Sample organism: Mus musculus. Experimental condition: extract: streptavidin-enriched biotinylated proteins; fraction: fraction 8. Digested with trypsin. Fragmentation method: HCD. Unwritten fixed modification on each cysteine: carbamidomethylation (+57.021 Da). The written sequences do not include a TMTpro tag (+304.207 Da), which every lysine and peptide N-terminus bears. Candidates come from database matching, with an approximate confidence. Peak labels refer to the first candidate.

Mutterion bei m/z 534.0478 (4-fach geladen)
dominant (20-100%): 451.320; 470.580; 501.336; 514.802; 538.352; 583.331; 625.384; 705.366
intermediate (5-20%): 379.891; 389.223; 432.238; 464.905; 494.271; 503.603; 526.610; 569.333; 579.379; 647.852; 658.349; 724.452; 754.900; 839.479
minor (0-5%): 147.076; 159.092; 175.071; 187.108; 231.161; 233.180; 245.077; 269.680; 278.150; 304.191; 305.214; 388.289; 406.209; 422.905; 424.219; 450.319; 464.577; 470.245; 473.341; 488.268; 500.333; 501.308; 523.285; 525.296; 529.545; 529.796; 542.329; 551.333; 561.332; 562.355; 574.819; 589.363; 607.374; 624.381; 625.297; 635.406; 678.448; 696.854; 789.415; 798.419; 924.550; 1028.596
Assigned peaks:
m/z 147.076: SS-CO internal
m/z 159.092: imm(W)
m/z 175.071: SS internal
m/z 187.108: VS internal
m/z 231.161: b1^2
m/z 245.077: ED internal
m/z 269.680: y2^2
m/z 304.191: y3-H2O^2
m/z 305.214: intact tag
m/z 389.223: b7^3
m/z 432.238: b8^3
m/z 451.320: y1
m/z 470.580: b9^3
m/z 501.308: b2-NH3
m/z 503.603: b10^3
m/z 514.802: b6^2
m/z 529.545: precursor-H2O^4
m/z 529.796: precursor-NH3^4
m/z 538.352: y2
m/z 574.819: b7-NH3^2
m/z 583.331: b7^2
m/z 607.374: y3-H2O
m/z 625.384: y3
m/z 647.852: b8^2
m/z 696.854: b9-NH3^2
m/z 705.366: b9^2
m/z 724.452: y4
m/z 754.900: b10^2
m/z 789.415: b11-H2O^2
m/z 798.419: b11^2
m/z 839.479: y5
m/z 1028.596: b6
Ranked matches:
- RGPLWNHEDVSSK, probability 99%
Intensity explained: 76% | Cleavages seen: 8 of 12 | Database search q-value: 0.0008 | From protein: FRY like transcription coactivator (Fryl, F8VQ05) | Position in protein: 1763-1775 | Neutral mass: 2132.162 Da